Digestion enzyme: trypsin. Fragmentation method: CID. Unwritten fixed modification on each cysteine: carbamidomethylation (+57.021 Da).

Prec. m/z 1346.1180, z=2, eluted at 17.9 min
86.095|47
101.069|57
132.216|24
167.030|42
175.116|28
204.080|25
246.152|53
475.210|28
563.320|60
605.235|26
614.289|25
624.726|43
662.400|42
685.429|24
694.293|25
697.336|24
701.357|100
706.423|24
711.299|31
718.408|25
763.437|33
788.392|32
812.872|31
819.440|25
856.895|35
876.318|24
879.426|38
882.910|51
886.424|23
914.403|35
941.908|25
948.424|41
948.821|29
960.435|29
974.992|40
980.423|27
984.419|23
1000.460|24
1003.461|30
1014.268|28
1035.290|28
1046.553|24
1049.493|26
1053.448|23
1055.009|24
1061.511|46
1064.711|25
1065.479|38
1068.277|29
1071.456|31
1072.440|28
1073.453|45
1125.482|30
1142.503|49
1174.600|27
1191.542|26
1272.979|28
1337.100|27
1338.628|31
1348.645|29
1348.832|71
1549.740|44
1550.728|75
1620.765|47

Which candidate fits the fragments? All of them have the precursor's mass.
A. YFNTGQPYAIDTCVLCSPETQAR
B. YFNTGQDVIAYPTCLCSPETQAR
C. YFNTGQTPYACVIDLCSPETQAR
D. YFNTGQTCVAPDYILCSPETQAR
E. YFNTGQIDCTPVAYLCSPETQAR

The peptide is YFNTGQTCVAPDYILCSPETQAR (D). Matched b and y ions stand at 8 for A, 8 for B, 8 for C, 13 for D and 8 for E.

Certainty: 99%
Explained peaks:
immonium L/I	86.095
y1	175.116
y2	246.152
b6-NH3	694.293
y6	701.357
b6	711.299
y7	788.392
y8	948.424
b9-H2O	1053.448
y18^2	1055.009
y9	1061.511
b9	1071.456
b10-NH3	1125.482
b10	1142.503
y10	1174.600
precursor-H2O^2	1337.100
y13	1549.740
y14	1620.765